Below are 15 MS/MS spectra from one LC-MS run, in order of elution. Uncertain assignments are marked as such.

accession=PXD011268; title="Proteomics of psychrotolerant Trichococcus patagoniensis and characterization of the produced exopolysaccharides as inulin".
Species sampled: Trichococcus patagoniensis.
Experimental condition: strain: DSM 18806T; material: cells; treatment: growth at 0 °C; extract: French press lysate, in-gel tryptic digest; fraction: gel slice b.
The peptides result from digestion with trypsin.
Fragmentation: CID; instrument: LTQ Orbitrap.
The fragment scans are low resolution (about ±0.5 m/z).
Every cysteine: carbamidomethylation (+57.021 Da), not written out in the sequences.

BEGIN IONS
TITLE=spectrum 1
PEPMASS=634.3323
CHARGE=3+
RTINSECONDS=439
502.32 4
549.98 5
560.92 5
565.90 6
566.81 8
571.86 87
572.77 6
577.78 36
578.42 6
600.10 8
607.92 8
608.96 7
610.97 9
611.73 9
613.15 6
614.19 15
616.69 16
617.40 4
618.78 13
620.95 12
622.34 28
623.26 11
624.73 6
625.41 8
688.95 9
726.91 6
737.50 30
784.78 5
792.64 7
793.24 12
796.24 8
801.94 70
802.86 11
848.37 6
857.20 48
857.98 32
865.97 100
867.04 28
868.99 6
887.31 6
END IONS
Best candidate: no confident match

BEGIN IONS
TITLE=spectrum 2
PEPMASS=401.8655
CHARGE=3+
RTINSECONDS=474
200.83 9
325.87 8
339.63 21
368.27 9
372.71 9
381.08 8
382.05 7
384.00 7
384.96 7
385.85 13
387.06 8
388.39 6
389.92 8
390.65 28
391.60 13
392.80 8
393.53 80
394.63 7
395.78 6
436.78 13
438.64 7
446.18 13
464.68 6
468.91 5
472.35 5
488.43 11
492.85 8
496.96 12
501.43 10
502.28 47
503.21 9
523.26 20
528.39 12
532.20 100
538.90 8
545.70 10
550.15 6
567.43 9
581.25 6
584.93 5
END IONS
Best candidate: unassigned

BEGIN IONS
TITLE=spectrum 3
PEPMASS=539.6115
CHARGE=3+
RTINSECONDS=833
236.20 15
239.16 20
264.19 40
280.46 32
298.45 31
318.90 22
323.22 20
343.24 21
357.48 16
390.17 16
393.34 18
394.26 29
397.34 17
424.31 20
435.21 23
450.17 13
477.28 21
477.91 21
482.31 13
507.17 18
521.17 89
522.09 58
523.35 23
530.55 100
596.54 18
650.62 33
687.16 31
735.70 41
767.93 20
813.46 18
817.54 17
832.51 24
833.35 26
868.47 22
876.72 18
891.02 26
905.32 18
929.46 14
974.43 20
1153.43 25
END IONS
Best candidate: none found

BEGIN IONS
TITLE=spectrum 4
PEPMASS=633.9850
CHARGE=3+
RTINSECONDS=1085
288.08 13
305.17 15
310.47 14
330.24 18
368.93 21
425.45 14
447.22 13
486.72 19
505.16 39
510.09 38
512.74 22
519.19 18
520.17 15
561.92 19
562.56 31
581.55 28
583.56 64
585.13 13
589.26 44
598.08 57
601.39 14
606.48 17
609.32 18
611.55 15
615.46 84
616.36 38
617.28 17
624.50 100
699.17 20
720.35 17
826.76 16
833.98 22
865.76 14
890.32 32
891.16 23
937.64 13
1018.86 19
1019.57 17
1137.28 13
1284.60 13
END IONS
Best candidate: no peptide assigned

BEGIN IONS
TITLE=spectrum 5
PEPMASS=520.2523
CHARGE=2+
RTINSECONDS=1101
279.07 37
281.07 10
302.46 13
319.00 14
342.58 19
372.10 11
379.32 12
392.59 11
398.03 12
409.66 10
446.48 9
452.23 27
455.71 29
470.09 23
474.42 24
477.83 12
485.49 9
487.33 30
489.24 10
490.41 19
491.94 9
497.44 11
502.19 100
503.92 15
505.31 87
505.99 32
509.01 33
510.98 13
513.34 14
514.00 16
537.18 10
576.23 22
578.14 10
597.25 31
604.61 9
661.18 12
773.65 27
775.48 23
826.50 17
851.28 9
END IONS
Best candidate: TYNFPQNR (fair)
Peak labels: y4 = 514.00, y5 = 661.18, b4-17 = 509.01

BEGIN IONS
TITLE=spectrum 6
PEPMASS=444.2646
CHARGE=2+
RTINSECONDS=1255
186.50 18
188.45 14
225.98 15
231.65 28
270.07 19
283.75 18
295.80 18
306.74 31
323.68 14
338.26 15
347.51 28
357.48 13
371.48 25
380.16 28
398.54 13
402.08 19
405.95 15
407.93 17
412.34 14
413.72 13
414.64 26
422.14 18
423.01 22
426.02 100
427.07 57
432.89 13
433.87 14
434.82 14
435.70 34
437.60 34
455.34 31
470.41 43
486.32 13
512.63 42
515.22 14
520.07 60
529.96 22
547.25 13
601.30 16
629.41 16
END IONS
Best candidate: unknown

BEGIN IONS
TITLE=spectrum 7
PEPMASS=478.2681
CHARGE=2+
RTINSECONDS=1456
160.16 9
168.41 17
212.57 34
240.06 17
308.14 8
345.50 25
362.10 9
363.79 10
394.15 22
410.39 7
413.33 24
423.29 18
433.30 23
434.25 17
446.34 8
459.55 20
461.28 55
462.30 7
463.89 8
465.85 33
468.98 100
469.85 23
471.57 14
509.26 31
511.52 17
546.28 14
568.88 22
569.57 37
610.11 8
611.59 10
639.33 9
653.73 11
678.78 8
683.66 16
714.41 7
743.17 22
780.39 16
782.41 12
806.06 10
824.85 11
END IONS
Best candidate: unknown

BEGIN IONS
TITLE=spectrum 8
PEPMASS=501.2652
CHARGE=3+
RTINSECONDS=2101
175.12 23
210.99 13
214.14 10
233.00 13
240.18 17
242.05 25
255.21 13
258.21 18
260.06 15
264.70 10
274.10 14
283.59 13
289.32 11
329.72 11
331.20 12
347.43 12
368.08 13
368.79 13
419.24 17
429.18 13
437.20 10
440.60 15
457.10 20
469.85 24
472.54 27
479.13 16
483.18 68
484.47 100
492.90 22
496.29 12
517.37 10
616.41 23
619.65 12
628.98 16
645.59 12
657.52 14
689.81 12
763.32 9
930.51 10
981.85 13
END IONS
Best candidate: not identified

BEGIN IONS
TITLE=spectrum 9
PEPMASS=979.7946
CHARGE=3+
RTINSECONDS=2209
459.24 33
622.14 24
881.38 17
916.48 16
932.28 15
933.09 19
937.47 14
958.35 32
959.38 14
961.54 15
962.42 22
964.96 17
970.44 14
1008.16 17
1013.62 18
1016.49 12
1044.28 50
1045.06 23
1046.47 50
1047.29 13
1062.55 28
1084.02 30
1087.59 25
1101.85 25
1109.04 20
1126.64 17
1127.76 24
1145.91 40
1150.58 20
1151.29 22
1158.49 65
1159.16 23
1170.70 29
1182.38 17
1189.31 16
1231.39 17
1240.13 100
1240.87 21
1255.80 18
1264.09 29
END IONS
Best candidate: AAADVFM(+15.99)M(+15.99)PHDQVGQMAEAGLLYPNTK (tentative) or AAADVFM(+15.99)MPHDQVGQM(+15.99)AEAGLLYPNTK (speculative) or AAADVFMM(+15.99)PHDQVGQM(+15.99)AEAGLLYPNTK (speculative)
Same sequence; the site is what is uncertain.
Source protein: Carbohydrate ABC transporter substrate-binding protein (CUT1 family) (C8U37_104100, A0A2T5INT0)
Species: Trichococcus patagoniensis
Peak labels (top candidate): y4 = 459.24, y5 = 622.14, y21(2+) = 1182.38, y22(2+) = 1255.80, b16(2+) = 881.38, b21(2+) = 1101.85, b22(2+) = 1158.49, b23(2+) = 1240.13, y10-18 = 1087.59, b19-18(2+) = 1008.16

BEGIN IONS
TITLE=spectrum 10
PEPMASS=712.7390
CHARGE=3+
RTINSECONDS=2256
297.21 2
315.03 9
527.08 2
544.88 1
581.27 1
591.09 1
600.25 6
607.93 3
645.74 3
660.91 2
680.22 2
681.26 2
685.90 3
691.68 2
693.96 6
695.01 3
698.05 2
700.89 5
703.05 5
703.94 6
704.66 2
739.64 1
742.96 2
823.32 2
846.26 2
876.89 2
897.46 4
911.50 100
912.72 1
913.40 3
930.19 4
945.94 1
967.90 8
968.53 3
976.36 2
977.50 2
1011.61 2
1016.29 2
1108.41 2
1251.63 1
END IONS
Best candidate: unassigned

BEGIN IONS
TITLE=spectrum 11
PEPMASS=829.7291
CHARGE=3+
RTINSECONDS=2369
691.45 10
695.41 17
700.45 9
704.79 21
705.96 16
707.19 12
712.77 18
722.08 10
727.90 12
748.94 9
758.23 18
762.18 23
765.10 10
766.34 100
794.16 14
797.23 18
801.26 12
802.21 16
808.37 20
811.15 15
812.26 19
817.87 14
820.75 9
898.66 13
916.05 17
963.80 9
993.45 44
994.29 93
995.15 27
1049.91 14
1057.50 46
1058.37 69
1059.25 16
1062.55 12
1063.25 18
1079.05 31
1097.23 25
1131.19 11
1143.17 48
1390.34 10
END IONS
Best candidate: ALGDNM(+15.99)GVAAYPTIDFGSGEVQMK (tentative) or ALGDNMGVAAYPTIDFGSGEVQM(+15.99)K (speculative)
Same sequence; the site is what is uncertain.
Peak labels (top candidate): y10 = 1097.23, y13(2+) = 704.79, b10 = 916.05, b11 = 1079.05, b14 = 1390.34, b18(2+) = 898.66, b14(2+) or y13-18(2+) = 695.41

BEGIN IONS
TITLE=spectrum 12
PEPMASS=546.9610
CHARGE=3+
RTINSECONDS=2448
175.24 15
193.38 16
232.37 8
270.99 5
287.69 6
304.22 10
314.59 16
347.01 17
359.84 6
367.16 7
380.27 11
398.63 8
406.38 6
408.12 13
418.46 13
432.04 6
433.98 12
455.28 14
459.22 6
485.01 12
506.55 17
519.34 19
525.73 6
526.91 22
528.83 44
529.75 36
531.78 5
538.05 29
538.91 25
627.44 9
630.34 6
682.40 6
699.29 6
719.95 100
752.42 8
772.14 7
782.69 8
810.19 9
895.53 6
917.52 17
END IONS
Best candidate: no reliable match

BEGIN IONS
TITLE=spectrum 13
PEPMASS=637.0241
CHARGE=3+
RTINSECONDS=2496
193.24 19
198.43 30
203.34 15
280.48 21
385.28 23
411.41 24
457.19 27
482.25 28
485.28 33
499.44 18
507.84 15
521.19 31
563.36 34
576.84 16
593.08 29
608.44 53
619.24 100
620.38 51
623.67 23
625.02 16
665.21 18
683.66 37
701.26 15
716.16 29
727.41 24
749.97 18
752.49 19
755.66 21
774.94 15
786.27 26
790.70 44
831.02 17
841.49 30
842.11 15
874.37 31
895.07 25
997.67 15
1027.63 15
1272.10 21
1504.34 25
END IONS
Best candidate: unassigned

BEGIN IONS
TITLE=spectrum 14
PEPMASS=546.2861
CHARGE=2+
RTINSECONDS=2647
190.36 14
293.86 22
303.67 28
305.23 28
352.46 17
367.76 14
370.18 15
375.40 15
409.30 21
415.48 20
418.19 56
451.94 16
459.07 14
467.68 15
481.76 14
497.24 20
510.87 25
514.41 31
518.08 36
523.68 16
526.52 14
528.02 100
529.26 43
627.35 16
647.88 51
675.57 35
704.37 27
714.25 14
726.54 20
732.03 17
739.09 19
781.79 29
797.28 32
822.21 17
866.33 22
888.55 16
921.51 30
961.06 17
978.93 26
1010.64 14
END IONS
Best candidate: unidentified

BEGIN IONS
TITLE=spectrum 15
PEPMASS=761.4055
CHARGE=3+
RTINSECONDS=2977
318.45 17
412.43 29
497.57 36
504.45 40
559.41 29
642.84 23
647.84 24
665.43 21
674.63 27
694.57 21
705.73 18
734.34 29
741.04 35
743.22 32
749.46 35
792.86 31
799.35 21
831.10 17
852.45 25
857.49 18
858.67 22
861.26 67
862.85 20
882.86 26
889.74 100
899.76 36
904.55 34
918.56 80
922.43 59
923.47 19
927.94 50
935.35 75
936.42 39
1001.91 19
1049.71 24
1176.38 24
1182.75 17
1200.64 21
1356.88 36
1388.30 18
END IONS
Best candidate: VSRYGLIAFASSLDQIGPMTR (tentative)
Peak labels: y10(2+) = 559.41, b14(2+) = 741.04, b16(2+) = 861.26, y4 or b9(2+) = 504.45, b13-18(2+) or y6 = 674.63